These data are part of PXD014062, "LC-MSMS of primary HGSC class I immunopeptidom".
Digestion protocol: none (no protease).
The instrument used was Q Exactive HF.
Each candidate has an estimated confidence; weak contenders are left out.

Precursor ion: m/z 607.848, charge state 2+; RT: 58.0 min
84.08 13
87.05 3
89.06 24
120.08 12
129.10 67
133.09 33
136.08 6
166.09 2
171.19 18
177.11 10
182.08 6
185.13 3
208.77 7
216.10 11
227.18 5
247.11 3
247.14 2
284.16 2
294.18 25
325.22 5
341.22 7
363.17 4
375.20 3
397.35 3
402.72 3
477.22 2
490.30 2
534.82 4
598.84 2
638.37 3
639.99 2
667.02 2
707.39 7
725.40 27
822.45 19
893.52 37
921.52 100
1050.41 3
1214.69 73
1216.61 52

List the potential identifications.
SPRTPVSPVKF (99%)

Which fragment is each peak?
166.09: y1
294.18: y2
490.30: y4
638.37: b6
725.40: b7
822.45: b8
921.52: b9
707.39: b7-H2O
402.72: b8-H2O++
893.52: a9
598.84: precursor-H2O++
1214.69: precursor
284.16: PVS internal
325.22: PVK internal
84.08: Imm-K-NH3
120.08: Imm-F

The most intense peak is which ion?
The peak at m/z 921.52 is the ion b9, which here means the first 9 residues (SPRTPVSPV), charge 1+.

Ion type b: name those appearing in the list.
b6, b7, b8 and b9.

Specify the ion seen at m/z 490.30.
mz=490.30; ion=y4; description=the last 4 residues (PVKF), charge 1+